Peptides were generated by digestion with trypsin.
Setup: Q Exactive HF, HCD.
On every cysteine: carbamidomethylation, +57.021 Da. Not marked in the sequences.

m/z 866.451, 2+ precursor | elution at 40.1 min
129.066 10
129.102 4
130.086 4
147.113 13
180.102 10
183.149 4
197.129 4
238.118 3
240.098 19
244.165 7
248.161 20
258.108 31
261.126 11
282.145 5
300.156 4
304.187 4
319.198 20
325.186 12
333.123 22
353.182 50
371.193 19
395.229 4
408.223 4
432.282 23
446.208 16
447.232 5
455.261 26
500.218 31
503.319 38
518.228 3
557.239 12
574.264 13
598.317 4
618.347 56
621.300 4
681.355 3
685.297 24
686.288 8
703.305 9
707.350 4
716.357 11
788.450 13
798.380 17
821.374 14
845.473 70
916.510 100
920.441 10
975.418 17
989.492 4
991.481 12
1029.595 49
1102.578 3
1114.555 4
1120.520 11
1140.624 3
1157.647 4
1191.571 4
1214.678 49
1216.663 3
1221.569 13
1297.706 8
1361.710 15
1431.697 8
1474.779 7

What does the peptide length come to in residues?
Its length is 17 residues.

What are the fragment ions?
129.066 [internal-AG]; 129.102 [y1-H2O]; 130.086 [y1-NH3]; 147.113 [y1]; 240.098 [b2-H2O]; 248.161 [y2]; 258.108 [b2]; 261.126 [internal-LM[Oxidation]]; 300.156 [internal-IN[Deamidated]A]; 319.198 [y3]; 333.123 [internal-M[Oxidation]GQ]; 353.182 [b3-H2O]; 371.193 [b3]; 432.282 [y4]; 446.208 [internal-QLM[Oxidation]G]; 500.218 [b4-H2O]; 503.319 [y5]; 518.228 [b4]; 557.239 [b5-H2O]; 618.347 [y6]; 681.355 [y14++]; 685.297 [b6-H2O]; 686.288 [b6-NH3]; 703.305 [b6]; 788.450 [y8]; 798.380 [b7-H2O]; 845.473 [y9]; 916.510 [y10]; 1029.595 [y11]; 1114.555 [b11]; 1140.624 [y12-NH3]; 1157.647 [y12]; 1214.678 [y13]; 1297.706 [y14-CH4SO]; 1361.710 [y14]

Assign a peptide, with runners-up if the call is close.
1) EQLM[Oxidation]GQIAGGIN[Deamidated]ALATK (confident)